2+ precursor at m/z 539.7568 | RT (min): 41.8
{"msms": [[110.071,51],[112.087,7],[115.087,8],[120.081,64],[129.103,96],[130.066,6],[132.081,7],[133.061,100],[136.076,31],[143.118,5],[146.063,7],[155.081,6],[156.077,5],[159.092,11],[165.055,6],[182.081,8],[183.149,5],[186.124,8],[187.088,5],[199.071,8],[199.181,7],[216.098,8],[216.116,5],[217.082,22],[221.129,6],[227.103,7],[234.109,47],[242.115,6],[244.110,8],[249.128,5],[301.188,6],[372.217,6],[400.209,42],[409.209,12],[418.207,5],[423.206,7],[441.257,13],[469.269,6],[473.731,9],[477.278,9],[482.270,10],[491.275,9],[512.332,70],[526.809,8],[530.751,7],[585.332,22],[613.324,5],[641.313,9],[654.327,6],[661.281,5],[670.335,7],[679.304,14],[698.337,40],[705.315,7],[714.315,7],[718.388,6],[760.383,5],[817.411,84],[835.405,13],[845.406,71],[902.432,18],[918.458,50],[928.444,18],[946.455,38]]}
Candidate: GWRPGSGFTN
Confidence: 0.99
Modified residues: none | Monoisotopic mass: 1077.4992 Da | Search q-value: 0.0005 | Source protein: Pyruvate kinase PKM (PKM, P14618) | Organism: Homo sapiens | Residues the ladder does not order: G1-W2, P4-S6
Marked peaks:
mz,ion
112.087,imm R-NH3
120.081,imm F
133.061,y1
155.081,internal PG
159.092,imm W
216.098,y2-H2O
216.116,a2
217.082,y2-NH3
234.109,y2
242.115,internal PGS
244.110,b2
372.217,a3
400.209,b3
418.207,y8^2
423.206,b8^2
473.731,b9^2
530.751,prec-H2O^2
613.324,a6
641.313,b6
679.304,y7
698.337,b7
817.411,a8
835.405,y8
845.406,b8
918.458,a9
928.444,b9-H2O
946.455,b9

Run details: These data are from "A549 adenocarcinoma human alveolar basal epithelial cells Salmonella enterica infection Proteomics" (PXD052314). The study's record names Escherichia coli and Homo sapiens. Take into account that no protease digestion was applied to these peptides. Instrument used: Orbitrap Exploris 480. Fragmentation used: HCD.